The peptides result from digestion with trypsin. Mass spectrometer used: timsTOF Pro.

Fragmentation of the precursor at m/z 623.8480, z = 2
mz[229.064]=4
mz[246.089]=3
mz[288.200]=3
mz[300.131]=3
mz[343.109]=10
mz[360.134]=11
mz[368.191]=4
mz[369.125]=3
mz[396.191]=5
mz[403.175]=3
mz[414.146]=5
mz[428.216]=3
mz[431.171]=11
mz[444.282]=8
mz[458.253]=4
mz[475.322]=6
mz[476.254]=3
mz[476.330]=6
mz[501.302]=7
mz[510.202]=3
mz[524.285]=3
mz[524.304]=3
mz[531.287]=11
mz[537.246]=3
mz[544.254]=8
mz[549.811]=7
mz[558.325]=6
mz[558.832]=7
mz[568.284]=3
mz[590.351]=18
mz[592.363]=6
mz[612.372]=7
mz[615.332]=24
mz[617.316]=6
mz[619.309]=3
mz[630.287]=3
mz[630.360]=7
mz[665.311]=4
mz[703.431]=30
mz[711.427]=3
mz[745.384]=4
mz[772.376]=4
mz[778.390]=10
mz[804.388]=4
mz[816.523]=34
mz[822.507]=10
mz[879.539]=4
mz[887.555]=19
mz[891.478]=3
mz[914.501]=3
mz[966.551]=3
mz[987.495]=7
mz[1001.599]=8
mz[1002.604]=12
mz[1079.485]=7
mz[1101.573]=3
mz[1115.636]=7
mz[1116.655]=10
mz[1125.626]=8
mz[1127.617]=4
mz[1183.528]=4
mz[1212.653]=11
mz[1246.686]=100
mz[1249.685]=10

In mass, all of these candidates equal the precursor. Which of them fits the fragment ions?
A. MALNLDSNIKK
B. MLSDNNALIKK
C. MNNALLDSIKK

Choice C (MNNALLDSIKK). Matching b and y ions: 2 for A, 2 for B and 14 for C.

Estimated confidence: 0.99
Explained peaks: 229.064 (b2-NH3) | 246.089 (b2) | 300.131 (internal NNA) | 343.109 (b3-NH3) | 360.134 (b3) | 403.175 (a4) | 414.146 (b4-NH3) | 431.171 (b4) | 444.282 (y8^2+) | 475.322 (y4) | 501.302 (y9^2+) | 544.254 (b5) | 549.811 (y10-NH3^2+) | 558.325 (y10^2+) | 590.351 (y5) | 615.332 (precursor-NH3^2+) | 703.431 (y6) | 816.523 (y7) | 887.555 (y8) | 1001.599 (y9) | 1115.636 (y10) | 1246.686 (precursor)